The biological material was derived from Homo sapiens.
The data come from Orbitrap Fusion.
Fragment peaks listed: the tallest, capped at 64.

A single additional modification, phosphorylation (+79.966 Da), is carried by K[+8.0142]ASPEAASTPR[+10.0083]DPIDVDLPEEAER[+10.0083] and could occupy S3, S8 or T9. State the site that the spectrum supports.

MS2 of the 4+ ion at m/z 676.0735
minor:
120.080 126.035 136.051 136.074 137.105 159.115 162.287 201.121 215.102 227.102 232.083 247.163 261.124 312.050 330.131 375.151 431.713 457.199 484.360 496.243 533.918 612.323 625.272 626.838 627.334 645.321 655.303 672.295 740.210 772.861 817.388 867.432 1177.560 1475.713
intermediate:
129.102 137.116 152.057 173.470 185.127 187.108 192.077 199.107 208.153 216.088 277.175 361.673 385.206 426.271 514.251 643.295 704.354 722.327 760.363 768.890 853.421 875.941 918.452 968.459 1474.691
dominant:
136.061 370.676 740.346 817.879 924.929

So it is S3: K[+8.0142]AS[+79.9663]PEAASTPR[+10.0083]DPIDVDLPEEAER[+10.0083]. S3, not S8, is consistent with b3 at 375.151 and b6 at 672.295. The fragment evidence, b3 at 375.151 and b6 at 672.295, agrees with S3 but not with T9.

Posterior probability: 98%
Interpreted peaks: 185.127 is y1 | 187.108 is internal-DV-CO | 199.107 is internal-TP | 208.153 is b2 | 215.102 is internal-DV | 227.102 is internal-PE | 277.175 is b3-H3PO4 | 330.131 is internal-DVD | 361.673 is y6-H2O²⁺ | 370.676 is y6²⁺ | 375.151 is b3 | 385.206 is y3 | 457.199 is b9-H2O²⁺ | 496.243 is y4-H2O | 514.251 is y4 | 625.272 is y5-H2O | 643.295 is y5 | 655.303 is b12²⁺ | 672.295 is b6 | 704.354 is internal-PR[+10.0083]DPID | 722.327 is y6-H2O | 740.346 is y6 | 760.363 is b14²⁺ | 768.890 is b15-H3PO4²⁺ | 817.879 is b15²⁺ | 853.421 is y7 | 875.941 is b17-H3PO4²⁺ | 924.929 is b17²⁺ | 968.459 is y8